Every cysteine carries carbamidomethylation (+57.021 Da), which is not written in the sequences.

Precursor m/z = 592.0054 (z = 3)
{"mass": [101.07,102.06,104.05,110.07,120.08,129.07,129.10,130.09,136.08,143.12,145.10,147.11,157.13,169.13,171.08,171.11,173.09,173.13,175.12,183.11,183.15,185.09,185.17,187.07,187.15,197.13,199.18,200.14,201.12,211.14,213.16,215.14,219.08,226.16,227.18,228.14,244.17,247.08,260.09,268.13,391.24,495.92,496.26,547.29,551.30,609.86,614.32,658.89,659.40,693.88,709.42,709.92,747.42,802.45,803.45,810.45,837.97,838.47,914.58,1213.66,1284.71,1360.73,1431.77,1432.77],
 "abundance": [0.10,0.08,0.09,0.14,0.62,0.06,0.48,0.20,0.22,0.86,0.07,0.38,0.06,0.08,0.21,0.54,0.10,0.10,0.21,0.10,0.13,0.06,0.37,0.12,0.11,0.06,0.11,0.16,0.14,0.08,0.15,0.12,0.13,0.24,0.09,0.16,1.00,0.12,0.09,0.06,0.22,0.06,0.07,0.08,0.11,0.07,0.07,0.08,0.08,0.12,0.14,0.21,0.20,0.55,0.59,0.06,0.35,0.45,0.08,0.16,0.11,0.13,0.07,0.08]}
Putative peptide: VAGETVARPLFLEFPK [firm]
Mods: none | Theoretical neutral mass: 1772.9825 Da | Matched intensity: 61% | Protein: Lysosomal alpha-glucosidase (GAA, P10253) | Location: 718-733 | Taxon: Homo sapiens
Identified fragments: y1 at 147.11, y2 at 244.17, y3 at 391.24, y12(2+) at 709.42, y14(2+) at 802.45, y15(2+) at 837.97, b2 at 171.11, b3 at 228.14, y1-H2O at 129.10, y1-NH3 at 130.09, y2-H2O at 226.16, a2 at 143.12, a3 at 200.14, internal AG-CO at 101.07, internal AG at 129.07, internal TV-CO at 173.13, internal TV-H2O at 183.11, internal PL-CO at 183.15, internal GE at 187.07, internal TV at 201.12, internal PL at 211.14, imm(E) at 102.06, imm(F) at 120.08, y12(2+) iso1 at 709.92, y15(2+) iso1 at 838.47

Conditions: The sample was obtained from Homo sapiens. Sample conditions: method: Q Exactive, LC-MS/MS. These are HCD spectra.